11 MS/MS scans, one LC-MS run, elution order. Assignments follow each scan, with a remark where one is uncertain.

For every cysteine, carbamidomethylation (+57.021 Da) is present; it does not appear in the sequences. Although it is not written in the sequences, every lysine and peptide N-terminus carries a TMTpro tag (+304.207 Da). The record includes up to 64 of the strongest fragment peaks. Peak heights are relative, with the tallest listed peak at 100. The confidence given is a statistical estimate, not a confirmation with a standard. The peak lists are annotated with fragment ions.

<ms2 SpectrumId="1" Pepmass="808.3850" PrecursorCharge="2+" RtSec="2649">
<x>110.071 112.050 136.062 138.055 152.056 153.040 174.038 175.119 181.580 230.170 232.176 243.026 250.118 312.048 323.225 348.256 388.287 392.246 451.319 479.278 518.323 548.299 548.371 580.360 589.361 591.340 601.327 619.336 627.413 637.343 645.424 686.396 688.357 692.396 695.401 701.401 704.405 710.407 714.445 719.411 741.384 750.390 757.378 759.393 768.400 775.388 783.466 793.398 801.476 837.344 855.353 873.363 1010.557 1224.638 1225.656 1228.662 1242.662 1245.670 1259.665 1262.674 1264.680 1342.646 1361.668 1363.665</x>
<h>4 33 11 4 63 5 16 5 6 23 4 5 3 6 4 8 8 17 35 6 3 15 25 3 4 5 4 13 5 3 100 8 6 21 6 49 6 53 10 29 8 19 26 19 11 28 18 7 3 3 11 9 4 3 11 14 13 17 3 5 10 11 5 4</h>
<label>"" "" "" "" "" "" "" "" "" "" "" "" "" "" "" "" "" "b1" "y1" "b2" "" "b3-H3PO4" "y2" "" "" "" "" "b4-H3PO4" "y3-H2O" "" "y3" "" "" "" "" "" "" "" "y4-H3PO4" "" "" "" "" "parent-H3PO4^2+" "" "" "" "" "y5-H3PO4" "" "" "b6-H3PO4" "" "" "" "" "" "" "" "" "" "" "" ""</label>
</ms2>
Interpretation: SSS(+79.97)ASS(+79.97)PPK - 80% / SSSAS(+79.97)S(+79.97)PPK - 15%
The fragments leave the site open.
Measured neutral mass: 1614.755 Da

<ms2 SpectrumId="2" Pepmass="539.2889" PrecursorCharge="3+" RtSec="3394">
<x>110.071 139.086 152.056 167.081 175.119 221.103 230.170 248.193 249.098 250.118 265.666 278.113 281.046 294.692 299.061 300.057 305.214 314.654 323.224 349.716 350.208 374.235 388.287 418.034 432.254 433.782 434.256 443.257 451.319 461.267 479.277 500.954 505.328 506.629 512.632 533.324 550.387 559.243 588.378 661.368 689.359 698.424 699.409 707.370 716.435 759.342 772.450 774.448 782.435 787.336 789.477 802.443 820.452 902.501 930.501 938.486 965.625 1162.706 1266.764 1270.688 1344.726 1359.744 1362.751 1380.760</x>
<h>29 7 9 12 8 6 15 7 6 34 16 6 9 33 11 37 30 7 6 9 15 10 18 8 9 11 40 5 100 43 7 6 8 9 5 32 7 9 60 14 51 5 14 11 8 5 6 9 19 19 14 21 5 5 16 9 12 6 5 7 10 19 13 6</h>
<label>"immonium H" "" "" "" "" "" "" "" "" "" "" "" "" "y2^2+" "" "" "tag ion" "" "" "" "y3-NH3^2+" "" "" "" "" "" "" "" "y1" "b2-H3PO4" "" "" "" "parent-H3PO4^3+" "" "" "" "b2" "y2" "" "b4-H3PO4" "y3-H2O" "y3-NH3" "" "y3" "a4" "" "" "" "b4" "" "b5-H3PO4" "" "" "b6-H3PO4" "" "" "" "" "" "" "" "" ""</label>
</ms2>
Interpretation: S(+79.97)SPMLQHK - 50% / SS(+79.97)PMLQHK - 50%
The fragments leave the site open.
Measured neutral mass: 1614.845 Da

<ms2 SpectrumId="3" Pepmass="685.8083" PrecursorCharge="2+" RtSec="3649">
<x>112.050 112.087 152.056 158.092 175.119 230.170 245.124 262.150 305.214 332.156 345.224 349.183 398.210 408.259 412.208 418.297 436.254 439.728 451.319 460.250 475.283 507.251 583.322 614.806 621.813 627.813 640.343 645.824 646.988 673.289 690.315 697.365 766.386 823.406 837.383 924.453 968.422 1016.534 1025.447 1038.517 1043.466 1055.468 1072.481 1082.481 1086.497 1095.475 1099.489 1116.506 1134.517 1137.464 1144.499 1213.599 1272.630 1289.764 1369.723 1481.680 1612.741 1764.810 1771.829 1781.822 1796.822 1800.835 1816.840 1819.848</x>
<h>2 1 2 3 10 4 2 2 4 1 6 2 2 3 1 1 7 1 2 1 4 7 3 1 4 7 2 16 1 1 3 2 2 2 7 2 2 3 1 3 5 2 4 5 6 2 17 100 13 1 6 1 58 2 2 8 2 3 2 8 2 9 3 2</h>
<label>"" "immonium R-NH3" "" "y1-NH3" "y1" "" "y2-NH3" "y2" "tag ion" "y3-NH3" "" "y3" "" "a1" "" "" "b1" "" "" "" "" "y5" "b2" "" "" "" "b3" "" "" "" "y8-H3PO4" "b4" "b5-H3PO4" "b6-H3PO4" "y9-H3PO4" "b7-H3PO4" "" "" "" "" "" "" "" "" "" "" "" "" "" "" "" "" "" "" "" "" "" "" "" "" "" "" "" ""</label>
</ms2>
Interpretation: MFGGS(+79.97)GTSSR - 90%
Modified residues: phosphorylation on S5; Bond coverage: 8 of 9; Measured neutral mass: 1369.602 Da; Stretches of unproven order: G6-T7

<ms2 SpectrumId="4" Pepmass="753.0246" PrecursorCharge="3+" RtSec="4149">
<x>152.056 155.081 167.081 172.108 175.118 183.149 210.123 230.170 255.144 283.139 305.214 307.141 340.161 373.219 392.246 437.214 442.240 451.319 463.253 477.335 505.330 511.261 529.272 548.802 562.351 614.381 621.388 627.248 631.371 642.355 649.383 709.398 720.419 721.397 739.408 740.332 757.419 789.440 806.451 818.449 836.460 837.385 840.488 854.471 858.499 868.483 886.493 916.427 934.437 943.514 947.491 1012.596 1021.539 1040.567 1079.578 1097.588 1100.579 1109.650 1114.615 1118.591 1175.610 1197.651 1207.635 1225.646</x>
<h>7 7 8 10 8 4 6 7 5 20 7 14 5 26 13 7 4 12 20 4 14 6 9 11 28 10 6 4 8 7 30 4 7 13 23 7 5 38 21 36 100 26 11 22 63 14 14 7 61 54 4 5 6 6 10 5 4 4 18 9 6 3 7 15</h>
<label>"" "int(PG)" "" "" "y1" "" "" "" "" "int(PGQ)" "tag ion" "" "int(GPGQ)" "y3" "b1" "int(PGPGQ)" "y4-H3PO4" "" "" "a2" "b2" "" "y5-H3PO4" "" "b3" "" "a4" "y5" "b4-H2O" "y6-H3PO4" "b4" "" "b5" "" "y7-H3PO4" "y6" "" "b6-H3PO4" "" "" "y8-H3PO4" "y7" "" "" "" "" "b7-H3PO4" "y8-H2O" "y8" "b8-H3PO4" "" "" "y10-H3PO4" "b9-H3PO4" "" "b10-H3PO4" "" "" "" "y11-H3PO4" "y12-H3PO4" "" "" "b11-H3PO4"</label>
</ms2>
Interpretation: SIGSAS(+79.97)PGPGQPPLSS(+79.97)PTR - 90% / SIGSAS(+79.97)PGPGQPPLS(+79.97)SPTR - 5%
The fragments leave the site open.
Modified residues: phosphorylation on S6 and phosphorylation on S16; Bond coverage: 11 of 18; Measured neutral mass: 2256.052 Da; Stretches of unproven order: S6-Q11, S15-S16, P17-T18

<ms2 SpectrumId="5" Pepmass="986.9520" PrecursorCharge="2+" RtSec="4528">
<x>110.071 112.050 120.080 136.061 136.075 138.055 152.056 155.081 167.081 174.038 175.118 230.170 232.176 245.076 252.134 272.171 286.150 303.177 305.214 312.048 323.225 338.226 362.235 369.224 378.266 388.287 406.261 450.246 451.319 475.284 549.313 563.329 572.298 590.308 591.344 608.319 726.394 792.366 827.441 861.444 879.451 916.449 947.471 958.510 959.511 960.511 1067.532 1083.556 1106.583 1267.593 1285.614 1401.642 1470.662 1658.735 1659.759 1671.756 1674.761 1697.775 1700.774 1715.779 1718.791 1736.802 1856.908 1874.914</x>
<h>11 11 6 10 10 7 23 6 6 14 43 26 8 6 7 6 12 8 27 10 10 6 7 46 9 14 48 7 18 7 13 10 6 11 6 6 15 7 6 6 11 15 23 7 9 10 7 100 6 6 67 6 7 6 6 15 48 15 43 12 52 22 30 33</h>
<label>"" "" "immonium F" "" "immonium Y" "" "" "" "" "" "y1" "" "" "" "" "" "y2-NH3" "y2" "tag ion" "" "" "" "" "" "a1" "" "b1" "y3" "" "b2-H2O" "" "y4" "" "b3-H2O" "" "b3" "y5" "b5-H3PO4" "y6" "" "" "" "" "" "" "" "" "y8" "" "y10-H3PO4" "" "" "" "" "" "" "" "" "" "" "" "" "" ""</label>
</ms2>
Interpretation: TSDS(+79.97)DQQTYLFQR - 60% / TS(+79.97)DSDQQTYLFQR - 40%
The fragments leave the site open.
Measured neutral mass: 1971.889 Da

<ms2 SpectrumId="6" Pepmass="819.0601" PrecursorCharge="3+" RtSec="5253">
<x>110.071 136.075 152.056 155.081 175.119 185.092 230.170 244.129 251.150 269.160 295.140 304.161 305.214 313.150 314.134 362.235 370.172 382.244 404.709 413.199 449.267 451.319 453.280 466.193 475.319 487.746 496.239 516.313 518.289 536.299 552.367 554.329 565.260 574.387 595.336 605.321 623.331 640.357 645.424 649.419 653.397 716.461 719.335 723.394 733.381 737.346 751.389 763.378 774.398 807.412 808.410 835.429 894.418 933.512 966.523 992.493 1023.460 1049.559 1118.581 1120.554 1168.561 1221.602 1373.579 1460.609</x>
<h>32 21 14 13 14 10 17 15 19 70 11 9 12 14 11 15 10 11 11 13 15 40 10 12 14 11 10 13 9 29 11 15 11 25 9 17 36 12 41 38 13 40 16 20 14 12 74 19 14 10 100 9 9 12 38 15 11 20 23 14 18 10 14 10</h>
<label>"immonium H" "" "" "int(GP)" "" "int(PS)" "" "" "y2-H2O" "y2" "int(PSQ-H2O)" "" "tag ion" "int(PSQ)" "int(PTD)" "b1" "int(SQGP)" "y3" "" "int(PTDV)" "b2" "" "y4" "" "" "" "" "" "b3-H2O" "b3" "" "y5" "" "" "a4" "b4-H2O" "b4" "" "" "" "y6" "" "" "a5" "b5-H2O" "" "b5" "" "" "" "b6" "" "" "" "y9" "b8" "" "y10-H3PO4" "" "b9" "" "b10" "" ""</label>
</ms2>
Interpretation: GSSSQGPSQTST(+79.97)PTDVTAIHL - 85% / GSSSQGPSQTS(+79.97)TPTDVTAIHL - 10%
The fragments leave the site open.
Modified residues: phosphorylation on T12; Bond coverage: 15 of 20; Measured neutral mass: 2454.158 Da; Stretches of unproven order: P7-S8, S11-T12, P13-D15, H20-L21

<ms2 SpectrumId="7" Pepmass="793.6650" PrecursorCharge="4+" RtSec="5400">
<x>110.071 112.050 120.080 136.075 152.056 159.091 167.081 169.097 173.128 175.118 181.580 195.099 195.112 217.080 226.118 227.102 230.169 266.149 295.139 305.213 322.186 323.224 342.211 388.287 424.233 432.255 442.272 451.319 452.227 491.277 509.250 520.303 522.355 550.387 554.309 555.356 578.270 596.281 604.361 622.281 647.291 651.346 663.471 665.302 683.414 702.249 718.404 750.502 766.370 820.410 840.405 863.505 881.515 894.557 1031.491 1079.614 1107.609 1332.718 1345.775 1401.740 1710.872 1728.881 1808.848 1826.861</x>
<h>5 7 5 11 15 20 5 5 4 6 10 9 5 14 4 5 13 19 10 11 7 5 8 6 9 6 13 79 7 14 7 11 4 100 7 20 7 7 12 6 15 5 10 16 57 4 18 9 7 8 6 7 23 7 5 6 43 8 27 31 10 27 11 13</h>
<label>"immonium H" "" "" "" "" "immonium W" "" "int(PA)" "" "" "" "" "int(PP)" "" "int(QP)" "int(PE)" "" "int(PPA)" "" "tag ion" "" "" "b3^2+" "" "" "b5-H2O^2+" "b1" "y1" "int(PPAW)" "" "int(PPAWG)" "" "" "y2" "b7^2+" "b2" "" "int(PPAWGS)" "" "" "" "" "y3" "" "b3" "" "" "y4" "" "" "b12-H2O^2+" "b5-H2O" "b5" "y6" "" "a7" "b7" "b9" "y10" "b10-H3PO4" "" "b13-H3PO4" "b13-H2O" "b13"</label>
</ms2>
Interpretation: HLQPTPEPQS(+79.97)PTEPPAWGSSIVK - 95%
Modified residues: phosphorylation on S10; Bond coverage: 12 of 22; Measured neutral mass: 3170.631 Da; Stretches of unproven order: P4-T5, P6-E7, P8-Q9, S10-E13, P14-W17, G18-S19

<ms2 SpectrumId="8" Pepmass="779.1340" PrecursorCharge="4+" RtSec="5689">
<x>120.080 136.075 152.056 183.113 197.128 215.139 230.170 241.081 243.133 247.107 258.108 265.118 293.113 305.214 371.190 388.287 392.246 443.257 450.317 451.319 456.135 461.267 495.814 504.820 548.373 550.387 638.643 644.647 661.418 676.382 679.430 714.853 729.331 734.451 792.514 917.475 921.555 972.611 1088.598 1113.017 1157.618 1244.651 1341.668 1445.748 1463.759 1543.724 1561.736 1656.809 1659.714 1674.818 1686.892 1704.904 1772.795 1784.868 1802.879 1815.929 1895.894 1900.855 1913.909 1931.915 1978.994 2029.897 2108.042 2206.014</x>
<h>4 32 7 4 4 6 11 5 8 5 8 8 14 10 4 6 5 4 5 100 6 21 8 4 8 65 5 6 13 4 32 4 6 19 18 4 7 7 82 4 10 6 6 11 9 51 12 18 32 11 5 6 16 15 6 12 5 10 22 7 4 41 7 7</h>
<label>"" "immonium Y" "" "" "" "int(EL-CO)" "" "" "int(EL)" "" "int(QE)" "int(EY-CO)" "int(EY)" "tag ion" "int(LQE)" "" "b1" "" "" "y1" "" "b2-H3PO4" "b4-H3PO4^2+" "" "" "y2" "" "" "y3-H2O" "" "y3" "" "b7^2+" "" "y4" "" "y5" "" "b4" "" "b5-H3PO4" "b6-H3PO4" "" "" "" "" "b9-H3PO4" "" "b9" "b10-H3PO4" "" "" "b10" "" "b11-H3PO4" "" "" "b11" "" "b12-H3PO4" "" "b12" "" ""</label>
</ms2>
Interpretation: SS(+79.97)PKS(+79.97)SDSDLQEYELEVK - 70% / SS(+79.97)PKSS(+79.97)DSDLQEYELEVK - 25%
The fragments leave the site open.
Measured neutral mass: 3112.507 Da

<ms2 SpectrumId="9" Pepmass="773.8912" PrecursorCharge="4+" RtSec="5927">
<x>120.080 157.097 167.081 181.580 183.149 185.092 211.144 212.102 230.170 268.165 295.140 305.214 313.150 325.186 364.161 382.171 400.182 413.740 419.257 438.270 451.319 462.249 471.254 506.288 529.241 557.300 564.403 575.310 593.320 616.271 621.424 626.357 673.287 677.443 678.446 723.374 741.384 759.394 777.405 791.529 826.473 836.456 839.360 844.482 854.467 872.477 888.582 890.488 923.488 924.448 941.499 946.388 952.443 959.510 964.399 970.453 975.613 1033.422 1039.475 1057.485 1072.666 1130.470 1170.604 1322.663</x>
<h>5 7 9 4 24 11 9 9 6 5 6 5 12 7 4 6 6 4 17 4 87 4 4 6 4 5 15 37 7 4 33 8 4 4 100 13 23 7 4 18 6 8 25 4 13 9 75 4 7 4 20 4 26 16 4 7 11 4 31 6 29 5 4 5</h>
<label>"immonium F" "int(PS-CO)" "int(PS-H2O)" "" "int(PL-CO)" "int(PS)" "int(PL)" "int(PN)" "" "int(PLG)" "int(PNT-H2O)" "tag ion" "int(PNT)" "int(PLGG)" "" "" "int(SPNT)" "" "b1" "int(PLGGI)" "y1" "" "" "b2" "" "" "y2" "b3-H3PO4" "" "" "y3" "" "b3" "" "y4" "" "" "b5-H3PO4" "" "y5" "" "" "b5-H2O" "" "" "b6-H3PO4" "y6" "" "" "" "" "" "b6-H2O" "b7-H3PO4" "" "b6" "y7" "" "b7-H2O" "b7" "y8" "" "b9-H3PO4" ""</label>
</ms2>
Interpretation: NSS(+79.97)PSISPNTSFASDGSPSPLGGIK - 90%
Modified residues: phosphorylation on S3; Bond coverage: 13 of 24; Measured neutral mass: 3091.536 Da; Stretches of unproven order: P4-I6, P8-S17

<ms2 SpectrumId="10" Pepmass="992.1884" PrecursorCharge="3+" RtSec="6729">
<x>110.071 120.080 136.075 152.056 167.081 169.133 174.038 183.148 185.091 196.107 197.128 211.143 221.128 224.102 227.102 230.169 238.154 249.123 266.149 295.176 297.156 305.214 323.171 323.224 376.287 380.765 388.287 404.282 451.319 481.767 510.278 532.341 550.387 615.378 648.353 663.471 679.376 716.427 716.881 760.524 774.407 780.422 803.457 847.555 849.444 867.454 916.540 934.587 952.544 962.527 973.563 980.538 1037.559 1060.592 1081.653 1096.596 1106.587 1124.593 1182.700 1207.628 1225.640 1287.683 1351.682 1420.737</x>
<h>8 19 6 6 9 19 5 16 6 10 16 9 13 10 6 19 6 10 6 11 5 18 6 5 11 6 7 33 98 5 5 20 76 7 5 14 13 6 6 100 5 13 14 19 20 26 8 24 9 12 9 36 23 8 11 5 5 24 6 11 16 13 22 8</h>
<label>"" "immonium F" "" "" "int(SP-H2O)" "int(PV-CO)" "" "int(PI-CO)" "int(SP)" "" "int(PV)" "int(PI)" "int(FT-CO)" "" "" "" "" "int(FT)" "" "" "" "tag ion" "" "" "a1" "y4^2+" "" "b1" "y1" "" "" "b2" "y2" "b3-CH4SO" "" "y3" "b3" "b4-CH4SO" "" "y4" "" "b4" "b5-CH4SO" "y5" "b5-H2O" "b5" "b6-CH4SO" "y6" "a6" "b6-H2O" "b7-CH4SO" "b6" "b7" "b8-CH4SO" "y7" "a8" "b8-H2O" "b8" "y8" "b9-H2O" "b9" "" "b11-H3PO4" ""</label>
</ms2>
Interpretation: VQM(+15.99)TSLGSTGS(+79.97)PVFTFSSPIVK - 98%
Modified residues: oxidation on M3 and phosphorylation on S11; Bond coverage: 17 of 21; Measured neutral mass: 2973.543 Da; Stretches of unproven order: G10-F14

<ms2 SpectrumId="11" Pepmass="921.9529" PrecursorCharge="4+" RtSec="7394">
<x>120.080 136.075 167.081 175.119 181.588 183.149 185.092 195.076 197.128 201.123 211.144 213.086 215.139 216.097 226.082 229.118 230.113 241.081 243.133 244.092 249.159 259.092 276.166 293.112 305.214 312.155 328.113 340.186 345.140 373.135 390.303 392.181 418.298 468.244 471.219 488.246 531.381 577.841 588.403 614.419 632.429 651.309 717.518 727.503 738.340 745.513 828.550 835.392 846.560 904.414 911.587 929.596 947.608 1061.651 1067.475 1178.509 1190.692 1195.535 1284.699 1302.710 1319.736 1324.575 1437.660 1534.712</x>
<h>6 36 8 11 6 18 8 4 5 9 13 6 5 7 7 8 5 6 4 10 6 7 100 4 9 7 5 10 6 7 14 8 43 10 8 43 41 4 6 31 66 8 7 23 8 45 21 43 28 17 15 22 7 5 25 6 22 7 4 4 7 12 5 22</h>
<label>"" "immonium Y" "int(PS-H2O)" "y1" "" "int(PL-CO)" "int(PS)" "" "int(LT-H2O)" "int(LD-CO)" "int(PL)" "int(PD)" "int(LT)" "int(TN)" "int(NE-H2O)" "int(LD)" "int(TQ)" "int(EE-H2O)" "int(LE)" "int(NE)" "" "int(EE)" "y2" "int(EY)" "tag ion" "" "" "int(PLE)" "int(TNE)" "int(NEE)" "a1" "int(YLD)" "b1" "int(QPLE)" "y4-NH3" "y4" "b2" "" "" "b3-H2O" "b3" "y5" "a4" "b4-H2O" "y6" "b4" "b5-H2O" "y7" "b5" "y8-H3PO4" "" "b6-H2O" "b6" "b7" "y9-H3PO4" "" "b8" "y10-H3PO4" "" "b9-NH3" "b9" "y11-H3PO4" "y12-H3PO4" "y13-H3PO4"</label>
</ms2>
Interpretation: ILTLTTNEEYLDLTQPLEQYS(+79.97)PSYPDTR - 99%
Modified residues: phosphorylation on S21; Bond coverage: 15 of 27; Measured neutral mass: 3683.782 Da; Stretches of unproven order: Y10-S21, P25-D26

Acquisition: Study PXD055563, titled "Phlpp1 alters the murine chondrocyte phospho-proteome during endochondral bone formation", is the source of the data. Species: Mus musculus. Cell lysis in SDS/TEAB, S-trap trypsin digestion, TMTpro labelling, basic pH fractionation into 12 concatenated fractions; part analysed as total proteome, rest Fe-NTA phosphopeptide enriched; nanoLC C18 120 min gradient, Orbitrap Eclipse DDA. Sample details: material: chondrocytes; extract: phosphopeptide enriched (Fe-NTA); fraction: 01. For digestion, trypsin was used.